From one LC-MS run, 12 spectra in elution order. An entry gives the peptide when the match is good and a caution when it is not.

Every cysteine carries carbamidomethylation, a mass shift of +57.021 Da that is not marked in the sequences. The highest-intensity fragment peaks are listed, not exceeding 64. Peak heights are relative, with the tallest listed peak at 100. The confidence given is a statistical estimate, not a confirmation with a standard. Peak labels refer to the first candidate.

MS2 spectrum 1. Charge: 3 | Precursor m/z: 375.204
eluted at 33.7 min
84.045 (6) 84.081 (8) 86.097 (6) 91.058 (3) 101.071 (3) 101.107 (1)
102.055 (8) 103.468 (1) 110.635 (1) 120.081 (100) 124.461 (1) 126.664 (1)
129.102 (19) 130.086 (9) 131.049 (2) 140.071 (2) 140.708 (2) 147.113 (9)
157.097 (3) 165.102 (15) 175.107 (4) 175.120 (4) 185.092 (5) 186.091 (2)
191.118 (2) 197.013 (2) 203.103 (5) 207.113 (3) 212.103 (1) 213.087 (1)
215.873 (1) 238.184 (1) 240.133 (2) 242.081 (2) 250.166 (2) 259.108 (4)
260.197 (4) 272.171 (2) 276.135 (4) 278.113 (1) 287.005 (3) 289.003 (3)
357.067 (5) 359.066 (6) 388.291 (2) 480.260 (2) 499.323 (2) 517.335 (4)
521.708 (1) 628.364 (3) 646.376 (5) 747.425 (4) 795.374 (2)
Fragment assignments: {"immonium E-H2O": 84.05, "immonium K-NH3": 84.08, "immonium L/I": 86.10, "immonium Q": 101.07, "immonium K": 101.11, "immonium E": 102.06, "immonium F": 120.08, "y1-H2O": 129.10, "y1-NH3": 130.09, "y1": 147.11, "int. TT-CO": 175.11, "int. TT-H2O": 185.09, "int. TT": 203.10, "y4-H2O^2": 250.17, "b2-NH3": 259.11, "y2": 260.20, "b2": 276.14, "y3": 388.29, "y8-NH3^2": 480.26, "y4-H2O": 499.32, "y4": 517.34, "y5-H2O": 628.36, "y5": 646.38, "y6": 747.43}
Proposed sequence: FQTTEEKLK [very high]
Chemical formula: C50H82N12O17
Share of listed intensity explained: 74%
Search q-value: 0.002
Measured neutral mass: 1122.590 Da

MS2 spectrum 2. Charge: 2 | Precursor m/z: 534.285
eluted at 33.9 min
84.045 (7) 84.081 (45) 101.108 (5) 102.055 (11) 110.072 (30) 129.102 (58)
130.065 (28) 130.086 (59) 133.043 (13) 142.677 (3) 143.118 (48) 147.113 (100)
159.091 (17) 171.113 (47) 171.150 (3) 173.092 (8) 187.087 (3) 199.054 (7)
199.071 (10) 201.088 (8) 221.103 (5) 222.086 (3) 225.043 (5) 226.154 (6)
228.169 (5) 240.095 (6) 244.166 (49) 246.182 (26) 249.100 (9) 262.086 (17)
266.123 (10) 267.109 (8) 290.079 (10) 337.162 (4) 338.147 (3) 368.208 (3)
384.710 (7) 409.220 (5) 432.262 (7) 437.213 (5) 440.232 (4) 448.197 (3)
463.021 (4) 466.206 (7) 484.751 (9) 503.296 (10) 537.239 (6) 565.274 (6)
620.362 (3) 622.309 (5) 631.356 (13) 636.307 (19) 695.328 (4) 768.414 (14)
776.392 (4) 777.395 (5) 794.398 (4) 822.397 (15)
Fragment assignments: {"immonium E-H2O": 84.05, "immonium K-NH3": 84.08, "immonium K": 101.11, "immonium E": 102.06, "immonium H": 110.07, "y1-H2O": 129.10, "y1-NH3": 130.09, "a2": 143.12, "y1": 147.11, "immonium W": 159.09, "b2": 171.11, "int. AE-CO": 173.09, "int. AE": 201.09, "y2-H2O": 228.17, "y2": 246.18, "int. EH-H2O": 249.10, "int. HQ": 266.12, "int. EH": 267.11, "int. HQA": 337.16, "int. AEH": 338.15, "y6^2": 384.71, "a4": 409.22, "y3": 432.26, "b4": 437.21, "y7-H2O^2": 440.23, "int. AEHQ": 466.21, "y8^2": 484.75, "y4": 503.30, "b5": 565.27, "y5": 631.36, "b6": 636.31, "y6": 768.41, "a7": 794.40, "b7": 822.40}
Proposed sequence: VAEHQAWVK [very high]
Chemical formula: C49H74N14O13
Share of listed intensity explained: 75%
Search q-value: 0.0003
Source protein: Uncharacterized protein (CHLRE_10g428350v5, A0A2K3D9N2)
Measured neutral mass: 1066.555 Da

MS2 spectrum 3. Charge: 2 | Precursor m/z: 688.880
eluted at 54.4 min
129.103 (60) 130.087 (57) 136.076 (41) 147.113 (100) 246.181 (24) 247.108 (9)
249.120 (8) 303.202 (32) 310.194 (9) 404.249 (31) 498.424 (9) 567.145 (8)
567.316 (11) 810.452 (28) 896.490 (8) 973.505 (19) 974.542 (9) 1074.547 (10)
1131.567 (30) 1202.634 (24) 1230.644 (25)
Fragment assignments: {"y1-H2O": 129.10, "y1-NH3": 130.09, "immonium Y": 136.08, "y1": 147.11, "y2": 246.18, "y3": 303.20, "y4": 404.25, "y5": 567.32, "b7": 810.45, "b8": 973.51, "b9": 1074.55, "b10": 1131.57, "b11": 1230.64}
Proposed sequence: QSVREPLYTGVK [high]
Chemical formula: C61H101N17O19
Share of listed intensity explained: 85%
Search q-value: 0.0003
Source protein: ATP synthase subunit alpha (atpA, Q96550)
Measured neutral mass: 1375.745 Da

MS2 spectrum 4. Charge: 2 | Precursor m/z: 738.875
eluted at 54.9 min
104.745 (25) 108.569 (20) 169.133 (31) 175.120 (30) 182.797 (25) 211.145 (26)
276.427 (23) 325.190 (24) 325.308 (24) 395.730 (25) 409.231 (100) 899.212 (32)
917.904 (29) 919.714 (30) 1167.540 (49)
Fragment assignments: {"y1": 175.12, "b2": 211.15, "y3": 409.23, "y11": 1167.54}
Proposed sequence: IPVGAASVEEDPHR [high]
Chemical formula: C63H101N19O22
Share of listed intensity explained: 42%
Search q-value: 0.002
Measured neutral mass: 1475.735 Da

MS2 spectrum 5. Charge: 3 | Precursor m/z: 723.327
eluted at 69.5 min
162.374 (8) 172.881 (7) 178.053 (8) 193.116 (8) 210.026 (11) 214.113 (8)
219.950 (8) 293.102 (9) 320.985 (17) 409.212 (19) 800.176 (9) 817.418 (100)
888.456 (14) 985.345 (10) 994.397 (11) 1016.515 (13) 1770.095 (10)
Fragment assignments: {"y4-NH3^2": 193.12, "y9^2": 409.21, "y9": 817.42, "y10": 888.46, "b10": 994.40, "y12": 1016.52}
Proposed sequence: QMEEYAAGGGASGAAPGSSSGGLR [low]
Measured neutral mass: 2166.959 Da

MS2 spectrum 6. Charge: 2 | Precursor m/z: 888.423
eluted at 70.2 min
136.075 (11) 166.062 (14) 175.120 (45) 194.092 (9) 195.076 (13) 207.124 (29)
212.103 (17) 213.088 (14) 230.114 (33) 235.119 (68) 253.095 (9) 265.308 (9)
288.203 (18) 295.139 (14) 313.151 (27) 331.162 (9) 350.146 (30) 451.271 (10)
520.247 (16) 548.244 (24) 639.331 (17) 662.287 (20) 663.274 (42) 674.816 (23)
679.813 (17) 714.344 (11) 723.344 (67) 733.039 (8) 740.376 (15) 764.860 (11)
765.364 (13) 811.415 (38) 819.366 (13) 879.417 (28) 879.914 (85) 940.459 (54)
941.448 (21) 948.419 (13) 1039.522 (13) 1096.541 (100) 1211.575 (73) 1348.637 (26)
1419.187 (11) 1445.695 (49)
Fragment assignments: {"immonium Y": 136.08, "y1": 175.12, "int. PH-CO": 207.12, "b2-H2O": 212.10, "b2-NH3": 213.09, "b2": 230.11, "int. PH": 235.12, "int. HD": 253.10, "y2": 288.20, "b3-H2O": 313.15, "b3": 331.16, "int. PHD": 350.15, "y3": 451.27, "b5-NH3": 548.24, "y5": 639.33, "b6-H2O": 662.29, "b6-NH3": 663.27, "y12^2": 674.82, "y13-H2O^2": 714.34, "y13^2": 723.34, "y6": 740.38, "y14-H2O^2": 764.86, "y14-NH3^2": 765.36, "y7": 811.42, "b8-NH3": 819.37, "precursor-H2O^2": 879.42, "precursor-NH3^2": 879.91, "y8": 940.46, "b9-NH3": 948.42, "y9": 1039.52, "y10": 1096.54, "y11": 1211.58, "y12": 1348.64, "y13": 1445.70}
Proposed sequence: QTTPHDGVEATGMYIR [very high]
Chemical formula: C75H118N22O26S
Share of listed intensity explained: 89%
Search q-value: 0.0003
Source protein: S5 DRBM domain-containing protein (CHLRE_09g407100v5, A0A2K3DFB5)
Measured neutral mass: 1774.831 Da

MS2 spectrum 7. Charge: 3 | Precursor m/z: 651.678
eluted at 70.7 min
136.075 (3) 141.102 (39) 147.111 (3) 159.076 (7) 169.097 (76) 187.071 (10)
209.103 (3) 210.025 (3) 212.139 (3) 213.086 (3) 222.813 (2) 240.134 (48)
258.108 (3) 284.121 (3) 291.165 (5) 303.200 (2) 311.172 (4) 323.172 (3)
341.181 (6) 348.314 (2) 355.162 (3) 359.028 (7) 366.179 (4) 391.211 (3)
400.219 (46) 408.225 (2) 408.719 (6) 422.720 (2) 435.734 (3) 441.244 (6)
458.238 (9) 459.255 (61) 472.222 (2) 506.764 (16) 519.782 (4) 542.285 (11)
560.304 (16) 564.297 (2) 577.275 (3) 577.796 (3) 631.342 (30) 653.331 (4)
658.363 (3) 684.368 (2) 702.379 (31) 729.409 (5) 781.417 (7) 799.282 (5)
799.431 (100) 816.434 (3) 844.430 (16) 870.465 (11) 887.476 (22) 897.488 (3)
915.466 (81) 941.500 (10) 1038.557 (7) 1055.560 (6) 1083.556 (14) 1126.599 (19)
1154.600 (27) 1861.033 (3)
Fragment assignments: {"immonium Y": 136.08, "int. AP-CO": 141.10, "y1": 147.11, "a2": 159.08, "int. AP": 169.10, "b2": 187.07, "int. APA": 240.13, "b3": 258.11, "y3": 291.17, "int. APAA": 311.17, "int. PAAT": 341.18, "b7^2": 366.18, "y9-H2O^2": 391.21, "y9^2": 400.22, "int. PAAPA": 408.23, "b8^2": 422.72, "y10^2": 435.73, "y5-H2O": 441.24, "b9^2": 458.24, "y5": 459.26, "b10^2": 506.76, "y12^2": 519.78, "b11^2": 542.29, "y6": 560.30, "b5": 577.28, "b12^2": 577.80, "y7": 631.34, "b14-NH3^2": 653.33, "y8-H2O": 684.37, "y8": 702.38, "y9-H2O": 781.42, "y9": 799.43, "a8": 816.43, "b8": 844.43, "y10": 870.47, "a9": 887.48, "b9": 915.47, "y11": 941.50, "y12": 1038.56, "a11": 1055.56, "b11": 1083.56, "a12": 1126.60, "b12": 1154.60}
Proposed sequence: DAAYRGPLAPAAPAATPAGSK [very high]
Chemical formula: C86H137N25O27
Share of listed intensity explained: 92%
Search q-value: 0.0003
Source protein: Uncharacterized protein (CHLRE_06g254600v5, A0A2K3DM91)
Measured neutral mass: 1952.012 Da

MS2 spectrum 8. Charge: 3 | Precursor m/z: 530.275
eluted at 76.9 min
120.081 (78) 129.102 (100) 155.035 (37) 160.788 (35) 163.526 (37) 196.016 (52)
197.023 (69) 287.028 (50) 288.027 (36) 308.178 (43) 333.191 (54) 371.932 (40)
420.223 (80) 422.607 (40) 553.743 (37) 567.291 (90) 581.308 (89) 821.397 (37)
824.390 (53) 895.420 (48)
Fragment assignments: {"immonium F": 120.08, "y3": 333.19, "y4": 420.22, "y5": 567.29, "b5": 581.31, "y7": 824.39, "y8": 895.42}
Proposed sequence: KLDSHLAEQFSTGR [high]
Chemical formula: C68H109N21O23
Share of listed intensity explained: 45%
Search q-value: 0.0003
Source protein: 40S ribosomal protein S8 (CHLRE_06g272800v5, A8HVQ1)
Measured neutral mass: 1587.803 Da

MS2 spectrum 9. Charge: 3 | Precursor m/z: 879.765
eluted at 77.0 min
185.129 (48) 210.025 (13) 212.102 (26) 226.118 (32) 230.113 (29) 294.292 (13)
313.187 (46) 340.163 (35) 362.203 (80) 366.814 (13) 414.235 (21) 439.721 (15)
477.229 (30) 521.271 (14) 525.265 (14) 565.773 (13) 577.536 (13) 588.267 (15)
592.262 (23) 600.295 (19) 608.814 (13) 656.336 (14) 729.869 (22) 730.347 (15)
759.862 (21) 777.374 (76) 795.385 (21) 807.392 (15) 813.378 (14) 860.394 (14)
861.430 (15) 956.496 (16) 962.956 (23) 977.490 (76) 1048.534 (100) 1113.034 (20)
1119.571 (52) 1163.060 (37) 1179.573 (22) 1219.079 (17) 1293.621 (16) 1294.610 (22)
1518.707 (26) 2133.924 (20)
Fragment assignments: {"b2": 185.13, "int. PQ": 226.12, "y5-H2O^2": 230.11, "b3": 313.19, "int. PQN": 340.16, "y4": 362.20, "b4": 414.24, "y9^2": 439.72, "y5": 477.23, "y6": 592.26, "b6": 600.30, "b11^2": 608.81, "b13^2": 729.87, "y15^2": 759.86, "y8": 777.37, "b14^2": 795.39, "b9": 956.50, "y18^2": 962.96, "y10": 977.49, "y11": 1048.53, "b10": 1119.57, "y22^2": 1163.06, "y12": 1179.57, "y13": 1293.62, "y15": 1518.71}
Proposed sequence: ALQTGELKDYPQNMAVTGKDDAGSK [very high]
Chemical formula: C111H181N31O41S
Share of listed intensity explained: 75%
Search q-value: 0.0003
Source protein: Uncharacterized protein (CHLRE_03g193550v5, A8IWI1)
Measured neutral mass: 2636.273 Da

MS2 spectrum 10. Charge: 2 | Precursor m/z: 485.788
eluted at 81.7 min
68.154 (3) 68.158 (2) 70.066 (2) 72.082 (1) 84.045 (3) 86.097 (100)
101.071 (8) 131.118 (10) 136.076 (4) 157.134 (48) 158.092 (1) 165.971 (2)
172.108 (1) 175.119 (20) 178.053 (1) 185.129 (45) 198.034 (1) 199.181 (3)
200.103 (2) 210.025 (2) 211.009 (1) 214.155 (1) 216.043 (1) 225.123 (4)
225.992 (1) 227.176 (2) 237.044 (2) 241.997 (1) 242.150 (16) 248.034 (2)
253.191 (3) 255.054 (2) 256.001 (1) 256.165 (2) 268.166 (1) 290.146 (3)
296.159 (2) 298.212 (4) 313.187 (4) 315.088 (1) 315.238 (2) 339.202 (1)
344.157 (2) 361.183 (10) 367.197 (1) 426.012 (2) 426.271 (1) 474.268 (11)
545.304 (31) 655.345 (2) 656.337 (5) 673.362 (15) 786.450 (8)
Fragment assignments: {"immonium Q-NH3": 84.05, "immonium L/I": 86.10, "immonium Q": 101.07, "a2": 157.13, "y1-NH3": 158.09, "int. QA-CO": 172.11, "y1": 175.12, "b2": 185.13, "int. LL-CO": 199.18, "int. QA": 200.10, "int. LQ-CO": 214.16, "int. LL": 227.18, "int. LQ": 242.15, "int. AIA": 256.17, "y2": 290.15, "b3": 298.21, "int. LQA": 313.19, "y3-NH3": 344.16, "y3": 361.18, "b4": 426.27, "y4": 474.27, "y5": 545.30, "y6-NH3": 656.34, "y6": 673.36, "y7": 786.45}
Proposed sequence: ALLQAIADR [very high]
Chemical formula: C42H75N13O13
Share of listed intensity explained: 85%
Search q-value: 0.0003
Source protein: Uncharacterized protein (CHLRE_12g521050v5, A0A2K3D424)
Measured neutral mass: 969.561 Da

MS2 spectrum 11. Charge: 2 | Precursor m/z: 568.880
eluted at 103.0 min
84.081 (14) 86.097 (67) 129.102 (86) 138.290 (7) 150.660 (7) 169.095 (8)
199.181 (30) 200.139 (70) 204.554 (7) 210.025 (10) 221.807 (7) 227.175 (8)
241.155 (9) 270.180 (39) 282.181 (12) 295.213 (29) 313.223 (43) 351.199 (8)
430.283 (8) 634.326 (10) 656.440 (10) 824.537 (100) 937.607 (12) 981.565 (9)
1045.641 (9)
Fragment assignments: {"immonium K-NH3": 84.08, "immonium L/I": 86.10, "int. PA": 169.10, "int. LL-CO": 199.18, "b2": 200.14, "int. LL": 227.18, "int. LPA": 282.18, "b3-H2O": 295.21, "b3": 313.22, "y4": 430.28, "y6": 656.44, "y8": 824.54, "y9": 937.61}
Proposed sequence: AKLPALLALAR [high]
Chemical formula: C53H97N15O12
Share of listed intensity explained: 66%
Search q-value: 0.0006
Source protein: Uncharacterized protein (CHLRE_07g313050v5, A0A2K3DIH6)
Measured neutral mass: 1135.745 Da

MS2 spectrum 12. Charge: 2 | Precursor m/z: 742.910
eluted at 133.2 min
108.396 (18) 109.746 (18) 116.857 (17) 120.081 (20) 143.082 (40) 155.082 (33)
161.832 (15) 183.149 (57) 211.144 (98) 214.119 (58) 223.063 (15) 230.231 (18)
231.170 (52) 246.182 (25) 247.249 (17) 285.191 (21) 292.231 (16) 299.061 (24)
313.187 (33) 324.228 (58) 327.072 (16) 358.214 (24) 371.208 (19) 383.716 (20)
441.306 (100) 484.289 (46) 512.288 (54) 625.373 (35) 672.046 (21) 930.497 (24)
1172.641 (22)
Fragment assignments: {"b2": 143.08, "b3": 214.12, "y2": 246.18, "a4": 285.19, "b4": 313.19, "y8": 930.50, "y10": 1172.64}
Proposed sequence: AAAVLEWLQAADVK [high]
Chemical formula: C68H109N17O20
Share of listed intensity explained: 21%
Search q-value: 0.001
Source protein: Uncharacterized protein (CHLRE_16g675188v5, A0A2K3CVT3)
Measured neutral mass: 1483.805 Da

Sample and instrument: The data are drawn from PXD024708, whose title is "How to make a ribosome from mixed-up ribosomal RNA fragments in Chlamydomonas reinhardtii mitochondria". The biological material was derived from Chlamydomonas reinhardtii. The study characterises the mitochondrial ribosome of the green alga Chlamydomonas reinhardtii by biochemistry, cryo-EM, cryo-ET and amiRNA knockdowns. Mitoribosomes were isolated from purified mitochondria by sucrose density gradients, and gradient fractions were analysed by nanoLC-MS/MS to identify their protein composition. Only one run is deposited here. Digest: trypsin. The mass spectrometer used for acquisition was Q Exactive.